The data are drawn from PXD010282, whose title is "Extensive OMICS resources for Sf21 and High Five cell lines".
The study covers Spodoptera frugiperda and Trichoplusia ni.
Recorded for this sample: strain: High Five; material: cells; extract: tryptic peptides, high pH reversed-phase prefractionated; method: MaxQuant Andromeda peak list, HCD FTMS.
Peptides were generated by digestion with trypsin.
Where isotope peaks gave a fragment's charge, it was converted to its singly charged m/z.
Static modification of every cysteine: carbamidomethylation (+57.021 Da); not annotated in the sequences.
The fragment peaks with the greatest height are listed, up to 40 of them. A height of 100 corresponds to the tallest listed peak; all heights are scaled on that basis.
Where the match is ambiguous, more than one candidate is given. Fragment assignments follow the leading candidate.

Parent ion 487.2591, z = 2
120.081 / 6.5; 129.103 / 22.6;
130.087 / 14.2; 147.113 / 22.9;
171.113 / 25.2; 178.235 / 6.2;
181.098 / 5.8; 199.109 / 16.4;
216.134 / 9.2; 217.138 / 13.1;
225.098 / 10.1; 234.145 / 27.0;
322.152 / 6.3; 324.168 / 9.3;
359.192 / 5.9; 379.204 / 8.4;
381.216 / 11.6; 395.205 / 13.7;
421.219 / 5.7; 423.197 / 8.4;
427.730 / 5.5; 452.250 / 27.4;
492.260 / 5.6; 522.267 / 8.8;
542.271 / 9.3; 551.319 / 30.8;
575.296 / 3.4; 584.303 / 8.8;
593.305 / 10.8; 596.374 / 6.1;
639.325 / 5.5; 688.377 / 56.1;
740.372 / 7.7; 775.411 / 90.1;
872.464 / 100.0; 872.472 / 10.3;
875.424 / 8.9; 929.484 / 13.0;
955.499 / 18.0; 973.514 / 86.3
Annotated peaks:
120.081 F immonium
129.103 y1-H2O
130.087 y1-NH3
147.113 y1
171.113 a2
181.098 b2-H2O
199.109 b2
216.134 y2-H2O
225.098 internal SH
234.145 y2
322.152 internal PSH
324.168 internal SHV
379.204 y7-H2O²⁺
381.216 y3
395.205 a4
421.219 internal PSHV
423.197 b4
427.730 y8-H2O²⁺
452.250 y4
492.260 internal PSHVA
522.267 b5
551.319 y5
575.296 b6-H2O
593.305 b6
639.325 internal PSHVAF
688.377 y6
740.372 b7
775.411 y7
872.464 y8
973.514 prec
Call: TPSHVAFSK
How sure: 99%
Mods: none; Chemical formula: C44H68N12O13; Monoisotopic mass: 972.5029 Da; Explained intensity: 87%; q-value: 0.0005; Measured neutral mass: 972.504 Da; Order not fixed by the main ion series: none